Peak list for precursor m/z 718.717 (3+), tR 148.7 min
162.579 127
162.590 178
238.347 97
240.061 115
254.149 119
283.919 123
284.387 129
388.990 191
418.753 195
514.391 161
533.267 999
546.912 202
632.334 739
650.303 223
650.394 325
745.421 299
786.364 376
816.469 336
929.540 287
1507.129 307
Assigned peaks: 254.149 = int. PVG, 533.267 = y5, 632.334 = y6, 745.421 = y7, 786.364 = b7, 929.540 = y9
Peptide: NTVDENIPVGSVIALVGVSDR [good, 90%]
Mods: none | Share of listed intensity explained: 51% | Bonds covered: 5 of 20 | From protein: Protocadherin alpha-C2-like isoform X8 (LOC113113638, A0A6P6QQY0) | Residues: 353-373 | Measured neutral mass: 2153.129 Da

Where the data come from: This one is from Carassius carassius. Experimental condition: material: brain; extract: phosphopeptides (TiO2 enrichment). enzyme=trypsin. Spectra were acquired on Q Exactive.